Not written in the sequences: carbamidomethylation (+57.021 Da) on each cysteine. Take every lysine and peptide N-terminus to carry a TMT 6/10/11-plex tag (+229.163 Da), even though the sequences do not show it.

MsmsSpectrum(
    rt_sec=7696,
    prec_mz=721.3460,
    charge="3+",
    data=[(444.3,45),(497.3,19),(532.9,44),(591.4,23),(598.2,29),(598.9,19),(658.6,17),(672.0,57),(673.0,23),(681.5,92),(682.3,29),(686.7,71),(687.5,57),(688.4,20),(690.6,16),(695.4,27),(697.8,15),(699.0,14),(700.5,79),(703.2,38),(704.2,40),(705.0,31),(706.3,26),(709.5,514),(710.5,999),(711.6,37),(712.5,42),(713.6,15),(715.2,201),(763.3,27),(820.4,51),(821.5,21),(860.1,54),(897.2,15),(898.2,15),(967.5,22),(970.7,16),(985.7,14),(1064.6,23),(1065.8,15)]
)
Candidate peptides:
1) YPDSMLGAMFGGDFPTAR (90%)
PTMs: only the fixed ones
Calculated mass: 2161.0175 Da
Mass error: -0.6 ppm
Share of listed intensity explained: 23%
Bonds covered: 7 of 17
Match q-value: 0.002
Organism: Homo sapiens
Precursor neutral mass: 2161.016 Da
Order not shown by the fragments: Y1-A8, P15-R18
Peak assignments: 444.3 [y4], 591.4 [y5], 706.3 [y6], 763.3 [y7], 820.4 [y8], 967.5 [y9], 1064.6 [b8], 598.2 [b9 2+], 672.0 [b10 2+], 700.5 [b11 2+], 860.1 [b14 2+], 715.2 [p-H2O 3+], 821.5 [y8 iso1], 1065.8 [b8 iso1]

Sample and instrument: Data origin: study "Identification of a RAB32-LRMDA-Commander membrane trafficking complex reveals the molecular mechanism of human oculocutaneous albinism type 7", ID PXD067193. Taxonomy: Homo sapiens. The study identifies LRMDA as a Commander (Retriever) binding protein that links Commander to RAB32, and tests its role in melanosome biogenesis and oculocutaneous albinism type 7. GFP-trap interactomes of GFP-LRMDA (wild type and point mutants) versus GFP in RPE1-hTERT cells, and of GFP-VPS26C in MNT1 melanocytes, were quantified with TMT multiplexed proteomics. Sample conditions: material: GFP-trap pulldown from cultured cells; treatment: GFP-trap pull-down; method: TMT 10plex, high-pH fractionated, SPS-MS3, Proteome Discoverer result file. For digestion, trypsin was used. The fragments were produced by CID. Low-resolution MS/MS; allow 0.5 m/z on fragment masses.